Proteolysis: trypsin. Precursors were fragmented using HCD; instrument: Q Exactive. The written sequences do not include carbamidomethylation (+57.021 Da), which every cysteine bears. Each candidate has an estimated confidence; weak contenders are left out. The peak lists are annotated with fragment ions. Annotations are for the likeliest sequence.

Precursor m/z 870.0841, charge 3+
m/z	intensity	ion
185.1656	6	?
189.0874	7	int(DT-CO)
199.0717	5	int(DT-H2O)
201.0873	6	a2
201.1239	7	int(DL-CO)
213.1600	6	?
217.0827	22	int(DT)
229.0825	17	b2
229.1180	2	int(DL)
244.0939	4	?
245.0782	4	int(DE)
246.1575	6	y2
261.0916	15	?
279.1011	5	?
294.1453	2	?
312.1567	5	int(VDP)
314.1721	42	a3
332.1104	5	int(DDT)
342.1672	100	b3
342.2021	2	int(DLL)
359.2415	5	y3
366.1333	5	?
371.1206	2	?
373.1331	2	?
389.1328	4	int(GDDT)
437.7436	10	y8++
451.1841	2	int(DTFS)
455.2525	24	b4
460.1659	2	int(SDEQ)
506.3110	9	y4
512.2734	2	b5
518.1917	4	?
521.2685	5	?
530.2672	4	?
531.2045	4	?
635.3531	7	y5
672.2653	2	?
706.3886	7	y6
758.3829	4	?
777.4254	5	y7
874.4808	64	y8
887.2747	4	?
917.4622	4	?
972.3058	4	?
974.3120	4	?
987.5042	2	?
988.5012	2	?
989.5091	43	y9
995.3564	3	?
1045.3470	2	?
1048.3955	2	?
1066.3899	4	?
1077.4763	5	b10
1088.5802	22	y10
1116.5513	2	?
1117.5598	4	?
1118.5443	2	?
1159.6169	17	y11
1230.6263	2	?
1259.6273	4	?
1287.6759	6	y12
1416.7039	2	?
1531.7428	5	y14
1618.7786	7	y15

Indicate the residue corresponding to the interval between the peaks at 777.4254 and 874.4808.
A gap of 97.0554 fits proline (P), residue mass 97.0528.

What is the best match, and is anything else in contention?
(+42.01)-ADLLGDDTFSDEQAVDPAAEFLAR
Est. probability: 0.99